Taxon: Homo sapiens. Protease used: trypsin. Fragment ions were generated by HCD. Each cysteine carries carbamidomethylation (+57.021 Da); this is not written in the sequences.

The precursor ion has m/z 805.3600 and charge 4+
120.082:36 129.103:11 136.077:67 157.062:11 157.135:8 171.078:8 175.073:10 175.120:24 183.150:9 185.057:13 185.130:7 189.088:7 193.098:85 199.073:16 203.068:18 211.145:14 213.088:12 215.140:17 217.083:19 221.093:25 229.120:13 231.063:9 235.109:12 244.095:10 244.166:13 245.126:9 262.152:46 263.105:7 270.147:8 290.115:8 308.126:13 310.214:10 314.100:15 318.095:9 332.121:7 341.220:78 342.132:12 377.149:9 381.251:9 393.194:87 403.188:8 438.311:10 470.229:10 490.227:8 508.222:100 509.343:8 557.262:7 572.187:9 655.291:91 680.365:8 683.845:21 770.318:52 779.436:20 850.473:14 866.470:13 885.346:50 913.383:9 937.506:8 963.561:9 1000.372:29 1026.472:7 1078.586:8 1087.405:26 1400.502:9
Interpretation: GYSSLDQSPDEKPLVALDTDSDDDFDMSR (prob. 0.90)
Modifications: none
Formula: C134H204N34O56S
Intensity explained: 78%
Bond coverage: 11 of 28
From protein: Protein FAM219A (FAM219A, Q8IW50)
Species: Homo sapiens
Order not shown by the fragments: G1-Y2, S4-D20
What each peak is: 120.082 -> immonium F, 136.077 -> immonium Y, 157.062 -> SS-H2O internal, 157.135 -> AL-CO internal, 175.073 -> SS internal, 175.120 -> y1, 183.150 -> PL-CO internal, 185.057 -> DS-H2O internal, 185.130 -> AL internal, 189.088 -> DT-CO internal, 193.098 -> a2, 199.073 -> DT-H2O internal, 203.068 -> DS internal, 211.145 -> PL internal, 213.088 -> PD internal, 217.083 -> DT internal, 221.093 -> b2, 229.120 -> LD internal, 231.063 -> DD internal, 235.109 -> DF-CO internal, 244.095 -> DQ internal, 245.126 -> y2-NH3, 262.152 -> y2, 263.105 -> DF internal, 290.115 -> b3-H2O, 308.126 -> b3, 310.214 -> PLV internal, 318.095 -> DSD internal, 342.132 -> PDE internal, 377.149 -> b4-H2O, 381.251 -> PLVA internal, 393.194 -> y3, 438.311 -> KPLV internal, 470.229 -> PDEK internal, 490.227 -> b5-H2O, 508.222 -> y4, 655.291 -> y5, 680.365 -> PDEKPL internal, 770.318 -> y6, 885.346 -> y7, 1000.372 -> y8, 1087.405 -> y9, 1400.502 -> y12-H2O